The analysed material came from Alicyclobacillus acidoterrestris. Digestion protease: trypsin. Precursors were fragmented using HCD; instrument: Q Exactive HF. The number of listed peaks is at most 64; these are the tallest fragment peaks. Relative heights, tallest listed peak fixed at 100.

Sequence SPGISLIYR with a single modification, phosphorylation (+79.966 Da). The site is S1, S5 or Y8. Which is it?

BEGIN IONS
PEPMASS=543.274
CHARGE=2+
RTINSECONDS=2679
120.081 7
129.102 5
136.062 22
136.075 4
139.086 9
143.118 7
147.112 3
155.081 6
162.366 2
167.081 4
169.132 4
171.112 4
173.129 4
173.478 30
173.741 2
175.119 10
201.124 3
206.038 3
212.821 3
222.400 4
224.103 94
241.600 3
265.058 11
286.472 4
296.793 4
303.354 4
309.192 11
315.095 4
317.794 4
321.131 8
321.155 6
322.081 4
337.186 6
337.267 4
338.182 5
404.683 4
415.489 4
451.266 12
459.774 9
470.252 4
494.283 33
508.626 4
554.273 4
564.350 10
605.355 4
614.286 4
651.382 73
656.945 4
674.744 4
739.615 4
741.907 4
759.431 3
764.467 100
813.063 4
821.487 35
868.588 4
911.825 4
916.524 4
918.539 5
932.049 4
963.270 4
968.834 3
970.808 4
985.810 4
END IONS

The modification is placed on S1, which gives S[Phospho]PGISLIYR. Ion evidence (y5 at 651.382, y6 at 764.467 and y7 at 821.487) fits S1, not S5. Ion(s) y5 at 651.382, y6 at 764.467 and y7 at 821.487: match for S1, no match for Y8.

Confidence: firm, 99%
Assigned peaks: imm Y 136.075, GI-CO internal 143.118, PG internal 155.081, b2-H3PO4 167.081, GI internal 171.112, IS-CO internal 173.129, y1 175.119, IS internal 201.124, b3-H3PO4 224.103, b2 265.058, y2-NH3 321.155, b3 322.081, b4-H3PO4 337.186, y2 338.182, y3 451.266, y8++ 459.774, prec-H3PO4++ 494.283, y4 564.350, y5 651.382, y6 764.467, y7 821.487, y8 918.539